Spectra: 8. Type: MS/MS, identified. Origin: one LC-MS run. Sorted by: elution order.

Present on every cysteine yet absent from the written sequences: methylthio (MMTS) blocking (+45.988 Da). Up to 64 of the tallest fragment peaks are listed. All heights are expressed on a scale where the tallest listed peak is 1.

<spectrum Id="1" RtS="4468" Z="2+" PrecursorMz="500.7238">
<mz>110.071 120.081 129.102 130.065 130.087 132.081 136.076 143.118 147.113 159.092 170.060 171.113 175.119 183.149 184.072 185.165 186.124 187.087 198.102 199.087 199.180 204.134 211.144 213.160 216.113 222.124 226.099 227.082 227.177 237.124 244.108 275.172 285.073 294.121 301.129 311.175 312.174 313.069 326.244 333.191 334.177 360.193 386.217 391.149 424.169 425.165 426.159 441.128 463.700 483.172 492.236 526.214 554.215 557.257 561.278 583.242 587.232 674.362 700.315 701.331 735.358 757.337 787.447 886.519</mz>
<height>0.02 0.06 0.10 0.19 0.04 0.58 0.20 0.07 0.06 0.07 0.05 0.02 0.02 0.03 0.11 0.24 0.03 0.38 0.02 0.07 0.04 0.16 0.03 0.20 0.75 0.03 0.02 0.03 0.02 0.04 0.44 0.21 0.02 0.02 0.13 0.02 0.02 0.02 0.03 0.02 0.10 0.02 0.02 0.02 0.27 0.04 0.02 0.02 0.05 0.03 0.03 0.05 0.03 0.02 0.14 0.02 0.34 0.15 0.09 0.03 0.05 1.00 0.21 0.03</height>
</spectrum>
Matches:
- GWGLYCAGK (confidence 99%)
Mods: only the fixed ones
Precursor error: +2.4 ppm
Stretches of unproven order: G1-W2
Explained peaks:
| m/z | ion |
|---|---|
| 757.337 | y7 |
| 216.113 | a2 |
| 244.108 | b2 |
| 587.232 | y5 |
| 424.169 | y4 |
| 275.172 | y3 |
| 136.076 | imm. Y |
| 204.134 | y2 |
| 301.129 | b3 |
| 129.102 | y1-H2O |
| 334.177 | internal GLY |
| 700.315 | y6 |
| 159.092 | imm. W |
| 143.118 | internal GL-CO |
| 147.113 | y1 |
| 463.700 | y8-NH3^2 |
| 130.087 | y1-NH3 |
| 186.124 | y2-H2O |
| 483.172 | internal GLYC |
| 171.113 | internal GL |
| 313.069 | internal YC |
| 226.099 | b2-H2O |
| 294.121 | y5^2 |
| 285.073 | internal YC-CO |
| 441.128 | internal YCAG |
Apparently also in the isolation window: IVILGGNWK/2 at m/z 500.30, with b2 213.160, b3 326.244, y2 333.191, y5 561.278, y6 674.362, y7 787.447, y8 886.519

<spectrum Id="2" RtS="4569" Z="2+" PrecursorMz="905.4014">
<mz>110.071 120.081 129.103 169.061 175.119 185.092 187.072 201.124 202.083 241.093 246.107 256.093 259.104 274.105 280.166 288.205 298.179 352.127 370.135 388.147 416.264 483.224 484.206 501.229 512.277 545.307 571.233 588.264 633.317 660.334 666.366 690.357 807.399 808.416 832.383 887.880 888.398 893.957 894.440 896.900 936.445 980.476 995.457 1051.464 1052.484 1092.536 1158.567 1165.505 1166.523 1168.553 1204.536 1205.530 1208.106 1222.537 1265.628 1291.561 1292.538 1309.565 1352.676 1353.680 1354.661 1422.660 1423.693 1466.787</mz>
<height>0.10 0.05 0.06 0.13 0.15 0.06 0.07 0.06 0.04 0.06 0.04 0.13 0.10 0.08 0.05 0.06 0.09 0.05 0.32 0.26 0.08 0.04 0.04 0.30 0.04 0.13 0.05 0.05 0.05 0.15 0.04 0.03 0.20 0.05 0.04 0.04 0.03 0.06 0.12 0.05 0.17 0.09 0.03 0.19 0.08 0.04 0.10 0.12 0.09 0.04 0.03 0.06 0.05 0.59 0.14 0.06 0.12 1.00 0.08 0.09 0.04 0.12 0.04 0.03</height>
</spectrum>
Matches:
- (+42.01)-SGSNLSGNDEFDEQLR (confidence 99%)
Mods: acetylation on the N-terminus
Precursor error: +3.8 ppm
Stretches of unproven order: S1-G2
Explained peaks:
| m/z | ion |
|---|---|
| 1309.565 | y11 |
| 1222.537 | y10 |
| 370.135 | b4-H2O |
| 501.229 | b5 |
| 388.147 | b4 |
| 807.399 | y6 |
| 1051.464 | y8 |
| 936.445 | y7 |
| 175.119 | y1 |
| 660.334 | y5 |
| 545.307 | y4 |
| 169.061 | b2-H2O |
| 256.093 | b3-H2O |
| 1422.660 | y12 |
| 1292.538 | y11-NH3 |
| 1165.505 | y9 |
| 259.104 | internal GSN |
| 274.105 | b3 |
| 416.264 | y3 |
| 187.072 | b2 |
| 1205.530 | y10-NH3 |
| 241.093 | internal GSN-H2O |
| 1291.561 | y11-H2O |
| 288.205 | y2 |
| 201.124 | internal LS |
| 588.264 | b6 |
| 896.900 | precursor-NH3^2 |
| 120.081 | imm. F |
| 571.233 | b6-NH3 |
| 483.224 | b5-H2O |
| 484.206 | b5-NH3 |
| 246.107 | a3 |
| 202.083 | internal SN |
| 1204.536 | y10-H2O |

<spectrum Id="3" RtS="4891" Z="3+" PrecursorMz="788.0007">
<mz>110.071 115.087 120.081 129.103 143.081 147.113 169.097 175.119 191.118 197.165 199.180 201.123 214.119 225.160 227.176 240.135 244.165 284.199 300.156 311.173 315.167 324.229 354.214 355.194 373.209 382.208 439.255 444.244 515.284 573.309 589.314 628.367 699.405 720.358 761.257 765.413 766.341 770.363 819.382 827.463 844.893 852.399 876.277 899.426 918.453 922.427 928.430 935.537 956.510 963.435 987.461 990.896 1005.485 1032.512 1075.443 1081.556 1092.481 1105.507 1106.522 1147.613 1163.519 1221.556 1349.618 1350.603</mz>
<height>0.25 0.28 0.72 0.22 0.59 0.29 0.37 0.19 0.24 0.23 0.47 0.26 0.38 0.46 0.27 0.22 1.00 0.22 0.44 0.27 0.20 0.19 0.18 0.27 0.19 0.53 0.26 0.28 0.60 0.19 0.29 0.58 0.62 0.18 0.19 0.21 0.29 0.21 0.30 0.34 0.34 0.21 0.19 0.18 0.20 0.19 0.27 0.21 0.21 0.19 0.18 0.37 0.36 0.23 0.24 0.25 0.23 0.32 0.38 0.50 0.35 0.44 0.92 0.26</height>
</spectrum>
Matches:
- AAAPAPEEEM(+15.99)DECEQALAAEPK (confidence 99%)
Mods: oxidation on M10
Precursor error: -0.3 ppm
Stretches of unproven order: P6-E12
Explained peaks:
| m/z | ion |
|---|---|
| 244.165 | y2 |
| 699.405 | y7 |
| 515.284 | y5 |
| 143.081 | b2 |
| 628.367 | y6 |
| 382.208 | b5 |
| 214.119 | b3 |
| 990.896 | y17^2 |
| 827.463 | y8 |
| 1105.507 | y10 |
| 147.113 | y1 |
| 115.087 | a2 |
| 444.244 | y4 |
| 311.173 | b4 |
| 355.194 | y3-H2O |
| 129.103 | y1-H2O |
| 240.135 | internal AAP |
| 956.510 | y9 |
| 373.209 | y3 |
| 354.214 | a5 |

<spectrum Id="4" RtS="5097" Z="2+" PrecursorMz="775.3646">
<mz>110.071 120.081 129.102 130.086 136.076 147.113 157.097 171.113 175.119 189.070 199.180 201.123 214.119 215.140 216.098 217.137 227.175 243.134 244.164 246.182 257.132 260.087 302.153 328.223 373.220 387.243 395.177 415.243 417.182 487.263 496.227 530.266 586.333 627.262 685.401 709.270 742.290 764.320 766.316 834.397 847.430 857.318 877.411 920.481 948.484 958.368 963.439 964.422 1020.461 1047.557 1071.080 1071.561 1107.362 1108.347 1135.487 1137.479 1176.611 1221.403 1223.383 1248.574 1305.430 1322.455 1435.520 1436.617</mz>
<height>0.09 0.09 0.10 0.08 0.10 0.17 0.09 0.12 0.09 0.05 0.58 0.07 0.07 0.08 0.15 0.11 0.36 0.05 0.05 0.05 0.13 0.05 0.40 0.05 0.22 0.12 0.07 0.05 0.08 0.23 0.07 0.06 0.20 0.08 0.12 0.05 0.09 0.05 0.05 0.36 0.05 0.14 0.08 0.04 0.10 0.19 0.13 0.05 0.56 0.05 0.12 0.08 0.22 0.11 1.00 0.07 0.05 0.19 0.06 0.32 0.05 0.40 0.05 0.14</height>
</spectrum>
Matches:
- IGMIDGECVVNPTR (confidence 99%)
Mods: only the fixed ones
Precursor error: +3.1 ppm
Stretches of unproven order: I1-G2, P12-T13
Explained peaks:
| m/z | ion |
|---|---|
| 1135.487 | y10 |
| 1020.461 | y9 |
| 302.153 | b3 |
| 834.397 | y7 |
| 1248.574 | y11 |
| 487.263 | y4 |
| 373.220 | y3 |
| 586.333 | y5 |
| 963.439 | y8 |
| 171.113 | b2 |
| 685.401 | y6 |
| 175.119 | y1 |
| 417.182 | internal GMID |
| 214.119 | internal VN |
| 530.266 | b5 |
| 189.070 | internal GM |

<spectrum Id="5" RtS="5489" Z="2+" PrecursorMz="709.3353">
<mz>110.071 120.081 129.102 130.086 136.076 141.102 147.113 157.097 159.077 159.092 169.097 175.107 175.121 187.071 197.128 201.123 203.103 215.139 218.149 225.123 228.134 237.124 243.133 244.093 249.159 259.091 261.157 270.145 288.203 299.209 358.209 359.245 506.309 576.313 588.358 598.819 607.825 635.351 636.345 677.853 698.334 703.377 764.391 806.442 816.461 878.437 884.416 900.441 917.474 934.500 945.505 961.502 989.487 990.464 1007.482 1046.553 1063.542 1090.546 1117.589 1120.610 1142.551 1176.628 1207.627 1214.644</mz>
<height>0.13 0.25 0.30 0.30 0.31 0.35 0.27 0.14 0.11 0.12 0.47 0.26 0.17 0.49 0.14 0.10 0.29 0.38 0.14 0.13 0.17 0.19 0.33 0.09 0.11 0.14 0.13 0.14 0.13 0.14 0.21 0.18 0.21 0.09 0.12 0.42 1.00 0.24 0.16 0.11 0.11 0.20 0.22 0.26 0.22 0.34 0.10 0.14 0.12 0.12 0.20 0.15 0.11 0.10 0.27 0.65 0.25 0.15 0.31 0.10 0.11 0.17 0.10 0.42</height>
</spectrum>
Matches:
- (-17.03)-QLGEENEEFALR (confidence 99%)
Mods: cyclisation to pyroglutamate on the N-terminus
Precursor error: +2.8 ppm
Stretches of unproven order: Q1-L2, G3-E4
Explained peaks:
| m/z | ion |
|---|---|
| 878.437 | y7 |
| 1007.482 | y8 |
| 120.081 | imm. F |
| 635.351 | y5 |
| 764.391 | y6 |
| 506.309 | y4 |
| 359.245 | y3 |
| 175.121 | y1 |
| 197.128 | a2 |
| 288.203 | y2 |
| 225.123 | b2 |
| 990.464 | y8-NH3 |
Apparently also in the isolation window: EIIEQGIDLFNK/2 at m/z 709.88, with y1 147.113, b2 243.133, y2 261.157, y7 806.442, y8 934.500, y9 1063.542, y10 1176.628

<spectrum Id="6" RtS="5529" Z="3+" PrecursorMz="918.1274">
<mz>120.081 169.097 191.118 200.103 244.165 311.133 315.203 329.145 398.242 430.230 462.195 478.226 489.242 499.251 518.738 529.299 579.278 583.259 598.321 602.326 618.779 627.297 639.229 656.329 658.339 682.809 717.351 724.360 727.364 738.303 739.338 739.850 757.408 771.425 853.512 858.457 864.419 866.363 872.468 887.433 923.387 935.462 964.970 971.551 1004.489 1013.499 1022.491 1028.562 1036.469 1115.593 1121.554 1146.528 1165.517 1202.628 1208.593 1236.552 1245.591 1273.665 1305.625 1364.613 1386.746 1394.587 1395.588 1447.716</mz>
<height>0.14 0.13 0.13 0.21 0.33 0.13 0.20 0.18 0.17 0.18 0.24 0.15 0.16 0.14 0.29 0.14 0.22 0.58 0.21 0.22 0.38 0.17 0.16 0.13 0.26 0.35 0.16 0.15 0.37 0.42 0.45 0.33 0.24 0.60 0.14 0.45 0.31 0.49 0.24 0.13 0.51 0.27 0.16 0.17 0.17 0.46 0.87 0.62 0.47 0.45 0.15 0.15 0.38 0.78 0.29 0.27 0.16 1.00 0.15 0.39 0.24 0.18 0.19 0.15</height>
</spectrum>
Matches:
- ALAAAAEEPPPADTPAASVSAFDLGEQR (confidence 90%)
Mods: none
Precursor error: +9.2 ppm
Stretches of unproven order: A1-A5, A6-E7, P10-T14, P15-A17, G25-R28
Explained peaks:
| m/z | ion |
|---|---|
| 1022.491 | y9 |
| 1013.499 | y20^2 |
| 727.364 | b8 |
| 864.419 | y7 |
| 1208.593 | y11 |
| 935.462 | y8 |
| 602.326 | y5 |
| 579.278 | internal PPPADT |
| 598.321 | b7 |
| 1004.489 | y9-H2O |
| 398.242 | b5 |
| 717.351 | y6 |
| 964.970 | y19^2 |
| 489.242 | y4 |
| 724.360 | y14^2 |
| 1305.625 | b14 |
| 478.226 | internal PPPAD |
| 1121.554 | y10 |
| 1447.716 | y14 |
| 120.081 | imm. F |

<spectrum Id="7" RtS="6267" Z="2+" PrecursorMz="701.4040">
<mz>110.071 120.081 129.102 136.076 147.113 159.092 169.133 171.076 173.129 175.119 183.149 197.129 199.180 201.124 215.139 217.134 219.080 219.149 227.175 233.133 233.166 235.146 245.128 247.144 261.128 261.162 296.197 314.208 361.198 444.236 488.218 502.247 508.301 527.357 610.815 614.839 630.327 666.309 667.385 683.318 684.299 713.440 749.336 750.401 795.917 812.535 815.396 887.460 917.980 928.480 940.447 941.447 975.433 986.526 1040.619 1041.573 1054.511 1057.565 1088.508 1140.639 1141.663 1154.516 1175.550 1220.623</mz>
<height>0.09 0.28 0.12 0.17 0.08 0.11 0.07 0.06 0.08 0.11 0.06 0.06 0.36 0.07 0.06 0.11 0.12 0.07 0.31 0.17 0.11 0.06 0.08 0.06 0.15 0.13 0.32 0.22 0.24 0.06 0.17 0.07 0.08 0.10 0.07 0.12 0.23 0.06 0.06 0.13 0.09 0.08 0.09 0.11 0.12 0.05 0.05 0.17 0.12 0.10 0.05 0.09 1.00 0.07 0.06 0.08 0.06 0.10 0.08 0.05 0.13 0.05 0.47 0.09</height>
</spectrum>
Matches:
- M(+15.99)LTDIVWPVIAK (confidence 90%)
Mods: oxidation on M1
Precursor error: +14.0 ppm
Stretches of unproven order: M1-L2, D4-V6, P8-A11
Explained peaks:
| m/z | ion |
|---|---|
| 314.208 | y3-NH3 |
| 233.133 | a2 |
| 261.128 | b2 |
| 1141.663 | y10 |
| 129.102 | y1-H2O |
| 159.092 | imm. W |
| 527.357 | y5 |
| 147.113 | y1 |
| 713.440 | y6 |
| 201.124 | y2-NH3 |
| 1040.619 | y9 |
| 197.129 | b2-CH4SO |

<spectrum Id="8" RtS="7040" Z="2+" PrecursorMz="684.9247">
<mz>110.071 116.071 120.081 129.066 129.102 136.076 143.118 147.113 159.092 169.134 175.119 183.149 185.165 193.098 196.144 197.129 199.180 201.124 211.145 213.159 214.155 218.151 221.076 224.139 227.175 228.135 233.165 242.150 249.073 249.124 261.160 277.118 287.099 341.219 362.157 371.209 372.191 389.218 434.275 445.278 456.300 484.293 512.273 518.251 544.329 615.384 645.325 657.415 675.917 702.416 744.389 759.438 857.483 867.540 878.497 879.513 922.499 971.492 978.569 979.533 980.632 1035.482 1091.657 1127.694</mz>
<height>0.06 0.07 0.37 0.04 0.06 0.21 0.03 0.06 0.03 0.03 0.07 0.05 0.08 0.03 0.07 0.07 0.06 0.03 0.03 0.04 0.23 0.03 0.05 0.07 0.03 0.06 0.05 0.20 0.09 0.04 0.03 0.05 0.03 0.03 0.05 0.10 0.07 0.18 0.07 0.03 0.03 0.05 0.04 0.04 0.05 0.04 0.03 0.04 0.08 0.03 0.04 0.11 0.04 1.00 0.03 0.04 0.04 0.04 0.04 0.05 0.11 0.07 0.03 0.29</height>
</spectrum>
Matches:
- QIFIPILQGLAR (confidence 99%)
Mods: none
Precursor error: +4.3 ppm
Stretches of unproven order: Q1-I2, P5-A11
Explained peaks:
| m/z | ion |
|---|---|
| 867.540 | y8 |
| 120.081 | imm. F |
| 1127.694 | y10 |
| 214.155 | a2 |
| 242.150 | b2 |
| 389.218 | b3 |
| 980.632 | y9 |
| 371.209 | b3-H2O |
| 675.917 | precursor-H2O^2 |
| 224.139 | b2-H2O |
| 434.275 | y8^2 |
| 175.119 | y1 |
| 372.191 | b3-NH3 |
| 199.180 | internal IL-CO |
| 484.293 | b4-H2O |
| 233.165 | internal IF-CO |
| 183.149 | internal IP-CO |
| 211.145 | internal IP |
| 227.175 | internal IL |
| 261.160 | internal IF |

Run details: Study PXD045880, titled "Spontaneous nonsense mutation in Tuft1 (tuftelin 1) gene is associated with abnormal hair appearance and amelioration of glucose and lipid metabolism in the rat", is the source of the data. This one is from Rattus norvegicus. Liver powder solubilised in 1% SDS, reduced with TCEP, alkylated with MMTS, SP4 cleanup, Lys-C/trypsin digestion, C18 desalting; 50 cm C18 nanoLC, 120 min gradient, Orbitrap Exploris 480 DDA with FAIMS (-40/-60 V). Conditions of this sample: strain: BXH6 recombinant inbred; material: liver; genotype: wild type. enzyme=trypsin. The instrument in this experiment was Orbitrap Exploris 480; ions were fragmented by HCD.